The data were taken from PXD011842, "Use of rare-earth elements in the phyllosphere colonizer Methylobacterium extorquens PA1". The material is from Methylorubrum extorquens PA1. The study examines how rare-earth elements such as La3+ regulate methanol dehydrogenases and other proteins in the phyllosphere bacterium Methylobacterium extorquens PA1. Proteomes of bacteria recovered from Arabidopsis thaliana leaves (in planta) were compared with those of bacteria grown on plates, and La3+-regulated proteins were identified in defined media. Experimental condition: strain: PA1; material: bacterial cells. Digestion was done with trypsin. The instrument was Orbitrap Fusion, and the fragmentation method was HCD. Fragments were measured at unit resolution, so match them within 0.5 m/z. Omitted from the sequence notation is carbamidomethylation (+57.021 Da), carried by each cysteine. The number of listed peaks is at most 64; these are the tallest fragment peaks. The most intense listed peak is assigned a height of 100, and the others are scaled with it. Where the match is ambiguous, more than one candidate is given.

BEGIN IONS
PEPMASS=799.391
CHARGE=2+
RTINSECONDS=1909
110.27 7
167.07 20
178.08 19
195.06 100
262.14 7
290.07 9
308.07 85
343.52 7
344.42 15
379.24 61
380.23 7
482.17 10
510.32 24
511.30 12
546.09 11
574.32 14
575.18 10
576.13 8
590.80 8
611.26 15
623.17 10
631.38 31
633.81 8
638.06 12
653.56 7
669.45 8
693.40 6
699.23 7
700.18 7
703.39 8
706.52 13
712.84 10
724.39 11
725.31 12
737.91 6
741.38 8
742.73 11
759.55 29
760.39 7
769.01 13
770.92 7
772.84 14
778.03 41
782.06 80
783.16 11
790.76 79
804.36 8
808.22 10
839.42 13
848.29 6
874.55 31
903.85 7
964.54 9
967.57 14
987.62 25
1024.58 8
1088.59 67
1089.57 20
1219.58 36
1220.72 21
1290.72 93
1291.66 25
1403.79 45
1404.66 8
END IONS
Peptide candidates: {"GHLAMTIDQGPSQSR": "very high, 99%"}
Modified residues: none; Chemical formula: C65H108N22O23S; Explained intensity: 71%; Bonds covered: 11 of 14; Precursor neutral mass: 1596.767 Da; Order not fixed by the main ion series: P11-Q13, S14-R15
Assignments:
ion	m/z
imm H	110.27
a(2)	167.07
b(2)-NH3	178.08
b(2)	195.06
y(2)	262.14
b(3)-H2O	290.07
b(3)	308.07
b(4)	379.24
b(5)	510.32
y(5)	574.32
b(6)	611.26
y(6)	631.38
y(13)-H2O^2	693.40
b(7)-H2O	706.52
b(7)	724.39
y(7)-H2O	741.38
y(7)	759.55
y(7) isotope	760.39
y(14)^2	770.92
precursor-H2O^2	790.76
b(8)	839.42
y(8)	874.55
b(9)	967.57
y(9)	987.62
b(10)	1024.58
y(10)	1088.59
y(10) isotope	1089.57
y(11)	1219.58
y(11) isotope	1220.72
y(12)	1290.72
y(12) isotope	1291.66
y(13)	1403.79
y(13) isotope	1404.66